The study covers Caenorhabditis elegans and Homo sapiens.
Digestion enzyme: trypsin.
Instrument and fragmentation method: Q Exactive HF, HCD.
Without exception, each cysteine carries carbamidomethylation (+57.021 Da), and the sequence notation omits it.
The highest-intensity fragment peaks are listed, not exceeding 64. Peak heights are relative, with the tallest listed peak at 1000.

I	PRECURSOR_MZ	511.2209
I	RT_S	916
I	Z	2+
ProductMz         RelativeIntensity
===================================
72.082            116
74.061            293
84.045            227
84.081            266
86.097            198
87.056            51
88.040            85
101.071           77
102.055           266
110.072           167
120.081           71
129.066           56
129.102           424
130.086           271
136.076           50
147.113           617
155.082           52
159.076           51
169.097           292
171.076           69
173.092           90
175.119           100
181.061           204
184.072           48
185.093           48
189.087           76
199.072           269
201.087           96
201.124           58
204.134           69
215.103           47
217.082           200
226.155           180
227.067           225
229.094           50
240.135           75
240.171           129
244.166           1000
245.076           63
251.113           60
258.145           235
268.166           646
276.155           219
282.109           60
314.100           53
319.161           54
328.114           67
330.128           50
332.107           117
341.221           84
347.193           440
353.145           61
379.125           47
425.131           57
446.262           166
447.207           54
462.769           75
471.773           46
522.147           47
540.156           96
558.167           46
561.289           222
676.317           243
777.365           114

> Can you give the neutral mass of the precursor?
It comes to 1020.427 Da, via (m/z − 1.00728) × 2.

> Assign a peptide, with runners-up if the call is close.
EDTDDVAEK 0.99

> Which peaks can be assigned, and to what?
72.082 -> immonium V | 74.061 -> immonium T | 84.045 -> immonium E-18 | 84.081 -> immonium K-17 | 88.040 -> immonium D | 102.055 -> a1 | 129.102 -> y1-18 | 130.086 -> y1-17 | 147.113 -> y1 | 217.082 -> a2 | 227.067 -> b2-18 | 245.076 -> b2 | 258.145 -> y2-18 | 276.155 -> y2 | 314.100 -> internal DTD-18 | 328.114 -> b3-18 | 330.128 -> internal DDV | 332.107 -> internal DTD | 347.193 -> y3 | 446.262 -> y4 | 558.167 -> b5-18 | 561.289 -> y5 | 676.317 -> y6 | 777.365 -> y7

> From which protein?
DIOX_N domain-containing protein (lin-40, O61907, Caenorhabditis elegans), residues 127 to 135.

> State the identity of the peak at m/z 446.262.
m/z 446.262 is identified as y4, representing the last 4 residues (VAEK), charge 1+.

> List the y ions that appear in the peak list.
y1, y2, y3, y4, y5, y6 and y7.

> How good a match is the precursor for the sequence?
Using the theoretical m/z of 511.2197, one obtains an error of +2.4 ppm.